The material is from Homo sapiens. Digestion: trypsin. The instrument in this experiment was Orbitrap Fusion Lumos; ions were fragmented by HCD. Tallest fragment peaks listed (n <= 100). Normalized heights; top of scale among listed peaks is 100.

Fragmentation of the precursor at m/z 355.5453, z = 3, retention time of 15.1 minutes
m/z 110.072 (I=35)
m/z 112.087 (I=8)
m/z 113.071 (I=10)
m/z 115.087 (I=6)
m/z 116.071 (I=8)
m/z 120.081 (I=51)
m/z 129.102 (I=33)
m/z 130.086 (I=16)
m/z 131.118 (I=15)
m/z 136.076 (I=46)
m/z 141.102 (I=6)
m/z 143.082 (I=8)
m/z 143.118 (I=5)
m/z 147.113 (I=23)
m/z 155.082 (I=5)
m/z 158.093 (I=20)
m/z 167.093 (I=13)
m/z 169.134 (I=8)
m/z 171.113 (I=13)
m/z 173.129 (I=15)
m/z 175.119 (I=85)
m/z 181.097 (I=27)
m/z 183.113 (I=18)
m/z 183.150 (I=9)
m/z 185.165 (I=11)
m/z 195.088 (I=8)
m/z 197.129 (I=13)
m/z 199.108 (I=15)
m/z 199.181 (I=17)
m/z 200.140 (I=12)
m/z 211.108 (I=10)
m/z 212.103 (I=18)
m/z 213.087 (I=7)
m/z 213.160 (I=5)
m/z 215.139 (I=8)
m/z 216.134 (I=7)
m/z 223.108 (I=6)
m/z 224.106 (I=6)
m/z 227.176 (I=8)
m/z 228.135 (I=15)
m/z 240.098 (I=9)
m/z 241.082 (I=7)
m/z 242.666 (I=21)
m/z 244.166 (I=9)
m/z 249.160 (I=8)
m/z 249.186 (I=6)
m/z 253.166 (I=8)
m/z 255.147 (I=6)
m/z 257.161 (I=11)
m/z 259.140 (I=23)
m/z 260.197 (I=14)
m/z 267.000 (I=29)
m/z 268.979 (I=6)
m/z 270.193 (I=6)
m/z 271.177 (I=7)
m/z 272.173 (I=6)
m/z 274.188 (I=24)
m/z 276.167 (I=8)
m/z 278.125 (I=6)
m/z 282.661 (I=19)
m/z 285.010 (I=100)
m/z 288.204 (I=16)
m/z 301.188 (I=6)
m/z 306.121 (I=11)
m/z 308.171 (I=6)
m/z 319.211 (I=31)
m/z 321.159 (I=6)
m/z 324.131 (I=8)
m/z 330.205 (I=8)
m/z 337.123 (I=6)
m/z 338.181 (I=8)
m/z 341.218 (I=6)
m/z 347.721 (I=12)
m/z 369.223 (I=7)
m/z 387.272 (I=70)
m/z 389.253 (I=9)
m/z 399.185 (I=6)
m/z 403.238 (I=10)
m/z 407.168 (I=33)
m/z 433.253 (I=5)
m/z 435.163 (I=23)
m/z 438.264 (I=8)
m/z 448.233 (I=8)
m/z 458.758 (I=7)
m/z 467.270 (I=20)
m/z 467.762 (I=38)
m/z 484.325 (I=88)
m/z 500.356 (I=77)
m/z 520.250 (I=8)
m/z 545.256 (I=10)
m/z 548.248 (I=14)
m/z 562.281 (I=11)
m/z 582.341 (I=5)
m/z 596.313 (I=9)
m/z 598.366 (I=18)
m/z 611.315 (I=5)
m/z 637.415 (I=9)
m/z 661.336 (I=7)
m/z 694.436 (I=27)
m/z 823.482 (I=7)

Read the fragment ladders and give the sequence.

Precursor m/z 355.5453 at 3+ works out to 1063.614 Da neutral mass.

We read the y series from the C-terminus, starting from water plus a proton (19.018):
y1 175.119: +156.101 = R
y2 274.188: +99.069 = V
y3 387.272: +113.084 = L/I
y4 500.356: +113.084 = L/I
y5 637.415: +137.059 = H
y6 694.436: +57.021 = G
y7 823.482: +129.046 = E
Difference between MH+ and the last y ion: 241.14 = a gap that may be L/I + Q (this step gives no order)

These singly charged ions give only part of the sequence: [241.14 Da]EGHLLVR. Read L as L or I.

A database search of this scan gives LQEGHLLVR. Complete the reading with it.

- LQ: calculated 241.143, observed 241.14
Its calculated mass is 1063.614 Da, and the precursor gives 1063.614.

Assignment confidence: 0.99
Peak annotations:
m/z 175.119: y1
m/z 500.356: y4
m/z 387.272: y3
m/z 467.762: y8-NH3^2
m/z 110.072: immonium H
m/z 319.211: y5^2
m/z 694.436: y6
m/z 274.188: y2
m/z 467.270: y8-H2O^2
m/z 158.093: y1-NH3
m/z 548.248: b5-NH3
m/z 347.721: y6^2
m/z 306.121: internal-EGH-H2O
m/z 257.161: y2-NH3
m/z 403.238: y7-H2O^2
m/z 637.415: y5
m/z 112.087: immonium R-NH3
m/z 324.131: internal-EGH
m/z 823.482: y7
m/z 661.336: b6-NH3
m/z 308.171: internal-GHL